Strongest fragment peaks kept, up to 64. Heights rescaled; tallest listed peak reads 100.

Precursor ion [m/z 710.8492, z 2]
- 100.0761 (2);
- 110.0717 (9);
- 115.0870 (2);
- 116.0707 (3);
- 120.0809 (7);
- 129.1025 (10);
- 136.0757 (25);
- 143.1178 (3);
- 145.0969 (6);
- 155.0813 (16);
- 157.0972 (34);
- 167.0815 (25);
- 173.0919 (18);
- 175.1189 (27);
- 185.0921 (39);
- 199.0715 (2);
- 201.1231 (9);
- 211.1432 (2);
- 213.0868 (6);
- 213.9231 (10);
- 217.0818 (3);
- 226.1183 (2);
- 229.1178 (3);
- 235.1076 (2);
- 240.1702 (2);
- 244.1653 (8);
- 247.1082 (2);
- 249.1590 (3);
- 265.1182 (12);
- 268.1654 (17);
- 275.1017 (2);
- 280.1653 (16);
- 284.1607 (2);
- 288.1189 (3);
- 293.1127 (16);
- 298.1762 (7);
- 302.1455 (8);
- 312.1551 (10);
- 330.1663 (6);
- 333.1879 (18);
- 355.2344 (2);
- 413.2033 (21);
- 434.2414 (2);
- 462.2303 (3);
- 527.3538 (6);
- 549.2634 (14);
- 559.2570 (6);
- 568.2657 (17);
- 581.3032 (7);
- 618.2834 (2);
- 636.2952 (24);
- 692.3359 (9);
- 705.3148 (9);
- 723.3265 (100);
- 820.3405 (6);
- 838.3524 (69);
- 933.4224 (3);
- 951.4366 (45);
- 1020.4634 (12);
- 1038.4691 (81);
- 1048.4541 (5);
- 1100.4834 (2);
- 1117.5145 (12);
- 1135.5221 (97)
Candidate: ATIPSLDSSSEASR
Certainty: confident, 99%
PTMs: none
Elemental formula: C57H97N17O25
Calculated mass: 1419.6842 Da
Mass error: -0.2 ppm
Share of listed intensity explained: 80%
Cleavages seen: 11 of 13
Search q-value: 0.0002
Species: Saccharomyces cerevisiae
Order not shown by the fragments: A1-T2, A12-S13
Fragment matches:
- 100.0761 (2) [?];
- 110.0717 (9) [?];
- 115.0870 (2) [?];
- 116.0707 (3) [?];
- 120.0809 (7) [?];
- 129.1025 (10) [?];
- 136.0757 (25) [?];
- 143.1178 (3) [?];
- 145.0969 (6) [a2];
- 155.0813 (16) [b2-H2O];
- 157.0972 (34) [internal PS-CO];
- 167.0815 (25) [internal PS-H2O];
- 173.0919 (18) [b2];
- 175.1189 (27) [y1];
- 185.0921 (39) [internal PS];
- 199.0715 (2) [internal SE-H2O];
- 201.1231 (9) [internal SL];
- 211.1432 (2) [internal IP];
- 213.0868 (6) [?];
- 213.9231 (10) [?];
- 217.0818 (3) [internal SE];
- 226.1183 (2) [?];
- 229.1178 (3) [internal LD];
- 235.1076 (2) [?];
- 240.1702 (2) [?];
- 244.1653 (8) [?];
- 247.1082 (2) [?];
- 249.1590 (3) [?];
- 265.1182 (12) [?];
- 268.1654 (17) [b3-H2O];
- 275.1017 (2) [?];
- 280.1653 (16) [internal IPS-H2O];
- 284.1607 (2) [?];
- 288.1189 (3) [internal SEA];
- 293.1127 (16) [?];
- 298.1762 (7) [internal IPS];
- 302.1455 (8) [?];
- 312.1551 (10) [?];
- 330.1663 (6) [?];
- 333.1879 (18) [y3];
- 355.2344 (2) [?];
- 413.2033 (21) [internal PSLD];
- 434.2414 (2) [?];
- 462.2303 (3) [y4];
- 527.3538 (6) [?];
- 549.2634 (14) [y5];
- 559.2570 (6) [y11-H2O++];
- 568.2657 (17) [y11++];
- 581.3032 (7) [?];
- 618.2834 (2) [y6-H2O];
- 636.2952 (24) [y6];
- 692.3359 (9) [?];
- 705.3148 (9) [y7-H2O];
- 723.3265 (100) [y7];
- 820.3405 (6) [y8-H2O];
- 838.3524 (69) [y8];
- 933.4224 (3) [y9-H2O];
- 951.4366 (45) [y9];
- 1020.4634 (12) [y10-H2O];
- 1038.4691 (81) [y10];
- 1048.4541 (5) [?];
- 1100.4834 (2) [?];
- 1117.5145 (12) [y11-H2O];
- 1135.5221 (97) [y11]

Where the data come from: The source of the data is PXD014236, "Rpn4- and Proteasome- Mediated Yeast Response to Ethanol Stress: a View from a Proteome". Origin (species): Saccharomyces cerevisiae. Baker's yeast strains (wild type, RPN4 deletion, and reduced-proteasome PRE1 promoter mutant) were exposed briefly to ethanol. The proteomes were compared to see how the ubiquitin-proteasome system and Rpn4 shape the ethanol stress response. Conditions of this sample: medium: YPD. Enzyme used for proteolysis: trypsin. Recorded on Q Exactive HF.